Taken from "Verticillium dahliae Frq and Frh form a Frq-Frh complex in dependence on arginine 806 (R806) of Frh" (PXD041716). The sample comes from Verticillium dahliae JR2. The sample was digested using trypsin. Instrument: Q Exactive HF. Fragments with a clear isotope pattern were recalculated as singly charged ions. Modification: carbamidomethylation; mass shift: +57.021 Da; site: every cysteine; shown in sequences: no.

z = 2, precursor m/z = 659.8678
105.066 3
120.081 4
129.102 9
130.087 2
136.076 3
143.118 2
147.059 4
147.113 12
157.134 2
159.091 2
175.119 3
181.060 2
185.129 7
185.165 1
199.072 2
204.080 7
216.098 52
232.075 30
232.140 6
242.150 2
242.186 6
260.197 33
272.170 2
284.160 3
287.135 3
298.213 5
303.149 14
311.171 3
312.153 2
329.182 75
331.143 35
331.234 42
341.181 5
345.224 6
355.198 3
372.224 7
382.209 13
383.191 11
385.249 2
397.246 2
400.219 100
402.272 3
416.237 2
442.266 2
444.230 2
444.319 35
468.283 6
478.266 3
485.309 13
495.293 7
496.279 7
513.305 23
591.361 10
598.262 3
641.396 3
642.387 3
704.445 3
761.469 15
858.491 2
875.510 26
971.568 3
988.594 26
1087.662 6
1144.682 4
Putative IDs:
* [Carbamyl]-MGVLNGLFVLGR - highly likely
Modifications: carbamylation on the N-terminus
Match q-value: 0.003
From protein: ATP citrate synthase (BJF96_g365, A0A2J8D2Y1)
Protein's organism: Verticillium dahliae
Measured neutral mass: 1317.721 Da
Stretches of unproven order: F8-V9
Ions assigned: y1 175.119, y2 232.140, y3 345.224, y5 591.361, y6 704.445, y7 761.469, y8 875.510, y9 988.594, y10 1087.662, y11 1144.682, b2 232.075, b3 331.143, b4 444.230, y8-NH3 858.491, y9-NH3 971.568, b6-NH3 598.262, a1 147.059, a2 204.080, a3 303.149, imm F 120.081